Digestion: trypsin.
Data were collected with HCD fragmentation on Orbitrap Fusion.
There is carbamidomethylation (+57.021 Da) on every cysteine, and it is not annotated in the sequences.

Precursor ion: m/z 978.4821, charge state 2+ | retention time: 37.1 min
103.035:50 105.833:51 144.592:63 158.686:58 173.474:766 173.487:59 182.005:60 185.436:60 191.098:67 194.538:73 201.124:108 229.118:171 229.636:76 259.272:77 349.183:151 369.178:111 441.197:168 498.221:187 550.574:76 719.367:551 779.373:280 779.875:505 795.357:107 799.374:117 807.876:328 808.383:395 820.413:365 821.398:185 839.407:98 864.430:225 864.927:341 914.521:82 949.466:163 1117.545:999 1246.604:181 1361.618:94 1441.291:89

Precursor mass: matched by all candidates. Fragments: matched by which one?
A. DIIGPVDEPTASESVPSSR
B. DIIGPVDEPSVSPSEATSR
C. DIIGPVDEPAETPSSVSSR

Answer: C
b and y ions with a match: 9 for A, 8 for B and 12 for C.

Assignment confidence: 99%
Fragment ions: 201.124 is a2, 229.118 is b2, 349.183 is y3, 369.178 is int. GPVD, 441.197 is int. PVDE, 719.367 is y7, 779.373 is y15(2+), 779.875 is y15(2+) 13C, 799.374 is y16-NH3(2+), 807.876 is y16(2+), 808.383 is y16(2+) 13C, 820.413 is y8, 821.398 is b8-H2O, 839.407 is b8, 864.430 is y17(2+), 864.927 is y17(2+) 13C, 949.466 is y9, 1117.545 is y11, 1246.604 is y12, 1361.618 is y13